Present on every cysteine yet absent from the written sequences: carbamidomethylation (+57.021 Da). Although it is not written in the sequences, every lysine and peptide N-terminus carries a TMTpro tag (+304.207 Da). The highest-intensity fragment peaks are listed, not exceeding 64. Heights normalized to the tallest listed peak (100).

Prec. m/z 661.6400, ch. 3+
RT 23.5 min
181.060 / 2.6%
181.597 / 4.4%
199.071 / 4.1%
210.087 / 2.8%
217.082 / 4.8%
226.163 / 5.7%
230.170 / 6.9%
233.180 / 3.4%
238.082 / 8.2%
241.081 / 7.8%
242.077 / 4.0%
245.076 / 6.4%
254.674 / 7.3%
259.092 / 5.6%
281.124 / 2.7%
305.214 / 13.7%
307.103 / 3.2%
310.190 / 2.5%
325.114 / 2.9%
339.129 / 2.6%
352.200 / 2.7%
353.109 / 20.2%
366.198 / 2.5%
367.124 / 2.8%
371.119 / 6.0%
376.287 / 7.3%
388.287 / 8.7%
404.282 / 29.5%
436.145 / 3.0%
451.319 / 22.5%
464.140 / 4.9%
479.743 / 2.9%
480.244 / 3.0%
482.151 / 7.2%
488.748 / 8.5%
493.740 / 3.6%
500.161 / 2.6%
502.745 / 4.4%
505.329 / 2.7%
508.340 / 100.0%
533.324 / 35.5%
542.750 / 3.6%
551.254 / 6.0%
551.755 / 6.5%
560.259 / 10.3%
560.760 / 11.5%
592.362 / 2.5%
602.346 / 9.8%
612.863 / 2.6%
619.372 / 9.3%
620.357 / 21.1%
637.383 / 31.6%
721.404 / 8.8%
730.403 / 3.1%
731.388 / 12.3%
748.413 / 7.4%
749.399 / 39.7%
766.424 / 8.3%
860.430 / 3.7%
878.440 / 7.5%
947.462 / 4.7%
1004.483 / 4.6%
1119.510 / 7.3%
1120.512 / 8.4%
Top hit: VESEES(+79.97)GDEEGK - firm, 99%
Formula: C66[13C]14H130N15[15N]4O36P
Monoisotopic mass: 1981.9015 Da
Mass error: -1.7 ppm
Intensity explained: 72%
Cleavages seen: 9 of 11
Protein match: Protein phosphatase 1 regulatory subunit 7 (Ppp1r7, Q3UM45)
Neutral mass: 1981.898 Da
Stretches of unproven order: S6-D8
Identified fragments:
451.319,y_1
226.163,y_1(2+)
508.340,y_2
254.674,y_2(2+)
637.383,y_3
766.424,y_4
404.282,b_1
533.324,b_2
620.357,b_3
749.399,b_4
878.440,b_5
619.372,y_3-H2O
310.190,y_3-H2O(2+)
748.413,y_4-H2O
602.346,b_3-H2O
731.388,b_4-H2O
860.430,b_5-H2O
947.462,b_6-H3PO4
1004.483,b_7-H3PO4
1119.510,b_8-H3PO4
376.287,a_1
505.329,a_2
592.362,a_3
721.404,a_4
199.071,internal-ES-H2O
217.082,internal-ES
241.081,internal-EE-H2O
245.076,internal-DE
259.092,internal-EE
305.214,tag ion
1120.512,b_8-H3PO4 M+1

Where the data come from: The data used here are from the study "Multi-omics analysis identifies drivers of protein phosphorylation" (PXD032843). The origin of the sample is Mus musculus. Conditions of this sample: strain: Collaborative Cross strains (mixed in multiplex); material: heart; treatment: fasted 6 hours; extract: Fe-NTA phosphopeptide enrichment; multiplexed samples: male and female mice of 58 Collaborative Cross strains plus pooled reference. enzyme=trypsin. The technique used to fragment the peptides was HCD.